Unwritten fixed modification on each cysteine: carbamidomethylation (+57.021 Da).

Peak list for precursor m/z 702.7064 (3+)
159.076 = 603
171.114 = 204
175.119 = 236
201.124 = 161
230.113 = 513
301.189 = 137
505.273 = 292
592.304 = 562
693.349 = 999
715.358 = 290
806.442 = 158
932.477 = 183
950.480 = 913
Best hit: TGAVTDAVLSQLGSLTSGSVSR (90%)
Modified residues: none
Molecular formula: C87H152N26O34
Error: +0.4 ppm
Backbone bonds with an ion: 9 of 21
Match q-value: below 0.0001
Annotation: 175.119 = y(1); 505.273 = y(5); 592.304 = y(6); 693.349 = y(7); 806.442 = y(8); 950.480 = y(10); 159.076 = b(2); 230.113 = b(3); 715.358 = b(8); 932.477 = y(10)-18; 171.114 = internal AV; 201.124 = internal VT

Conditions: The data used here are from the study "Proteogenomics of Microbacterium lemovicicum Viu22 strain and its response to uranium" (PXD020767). Sample species: Microbacterium sp. LEw-1055. Recorded for this sample: strain: Viu22. Enzymatic digestion was performed using trypsin. Data acquired on Q Exactive HF.